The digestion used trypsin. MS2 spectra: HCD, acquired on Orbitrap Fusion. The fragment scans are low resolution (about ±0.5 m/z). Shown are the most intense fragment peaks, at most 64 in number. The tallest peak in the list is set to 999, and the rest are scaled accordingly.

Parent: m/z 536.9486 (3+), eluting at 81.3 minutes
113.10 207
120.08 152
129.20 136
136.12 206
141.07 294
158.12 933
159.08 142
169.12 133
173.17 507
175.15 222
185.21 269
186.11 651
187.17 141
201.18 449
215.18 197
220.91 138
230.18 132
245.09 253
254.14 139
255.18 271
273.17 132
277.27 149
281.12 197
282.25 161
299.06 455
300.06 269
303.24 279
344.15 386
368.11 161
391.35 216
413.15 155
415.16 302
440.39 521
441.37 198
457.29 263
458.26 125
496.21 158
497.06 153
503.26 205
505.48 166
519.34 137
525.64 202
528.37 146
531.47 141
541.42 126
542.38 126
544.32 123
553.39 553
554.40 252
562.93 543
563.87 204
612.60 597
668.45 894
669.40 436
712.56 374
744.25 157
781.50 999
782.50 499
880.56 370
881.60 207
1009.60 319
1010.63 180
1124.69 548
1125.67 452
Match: NASLVDEVLDIHQR (99%)
PTMs: none | Molecular formula: C68H113N21O24 | Theoretical neutral mass: 1607.8267 Da | Cleavages seen: 12 of 13 | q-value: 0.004 | Precursor neutral mass: 1607.824 Da | Stretches of unproven order: N1-A2
Ion assignments: a2 = 158.12 | b2-NH3 = 169.12 | y1 = 175.15 | b2 = 186.11 | y3++ = 220.91 | a3 = 245.09 | b3-H2O = 255.18 | b3 = 273.17 | y4++ = 277.27 | y2 = 303.24 | y6++ = 391.35 | b8++ = 415.16 | y3 = 440.39 | y3 13C = 441.37 | a5 = 457.29 | y8++ = 505.48 | y4 = 553.39 | y4 13C = 554.40 | y9++ = 562.93 | y10++ = 612.60 | y5 = 668.45 | y5 13C = 669.40 | y12++ = 712.56 | y6 = 781.50 | y6 13C = 782.50 | y7 = 880.56 | y7 13C = 881.60 | y8 = 1009.60 | y8 13C = 1010.63 | y9 = 1124.69 | y9 13C = 1125.67